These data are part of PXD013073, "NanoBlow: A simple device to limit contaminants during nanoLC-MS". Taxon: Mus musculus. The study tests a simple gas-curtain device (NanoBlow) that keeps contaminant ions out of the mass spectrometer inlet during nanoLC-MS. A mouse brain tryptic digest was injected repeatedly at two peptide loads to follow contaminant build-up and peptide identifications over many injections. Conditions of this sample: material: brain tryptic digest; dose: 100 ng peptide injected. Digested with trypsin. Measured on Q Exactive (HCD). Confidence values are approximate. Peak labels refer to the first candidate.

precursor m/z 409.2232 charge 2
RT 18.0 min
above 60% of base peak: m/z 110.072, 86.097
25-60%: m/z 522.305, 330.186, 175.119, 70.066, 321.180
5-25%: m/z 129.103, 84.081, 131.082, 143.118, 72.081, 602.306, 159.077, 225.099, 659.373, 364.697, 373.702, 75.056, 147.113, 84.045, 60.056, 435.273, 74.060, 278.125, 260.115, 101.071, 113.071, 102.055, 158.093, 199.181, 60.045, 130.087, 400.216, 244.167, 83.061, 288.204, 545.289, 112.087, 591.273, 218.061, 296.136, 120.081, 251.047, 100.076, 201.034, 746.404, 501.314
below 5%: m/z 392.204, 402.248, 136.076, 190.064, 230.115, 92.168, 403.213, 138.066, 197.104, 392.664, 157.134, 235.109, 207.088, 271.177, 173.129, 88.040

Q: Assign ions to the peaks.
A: 175.119 [y1 +R] | 288.204 [y2 +L] | 435.273 [y3 +F] | 522.305 [y4 +S] | 330.186 [y5++ +H] | 373.702 [y6++ +S] | 159.077 [b2 +AS] | 296.136 [b3 +H] | 158.093 [y1-NH3] | 271.177 [y2-NH3] | 321.180 [y5-H2O++] | 364.697 [y6-H2O++] | 278.125 [b3-H2O] | 131.082 [a2] | 400.216 [parent-H2O++] | 197.104 [SH-CO internal] | 207.088 [SH-H2O internal] | 225.099 [SH internal] | 235.109 [SF internal] | 60.045 [immonium S] | 86.097 [immonium L/I] | 110.072 [immonium H] | 112.087 [immonium R-NH3] | 120.081 [immonium F]

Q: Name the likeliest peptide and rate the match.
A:
* ASHSFLR [very high, 99%]

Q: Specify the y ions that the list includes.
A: y1, y2, y3, y4, y5 and y6.

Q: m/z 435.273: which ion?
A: m/z 435.273 is y3: the last 3 residues (FLR), charge 1+.

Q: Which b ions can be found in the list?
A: b2 and b3.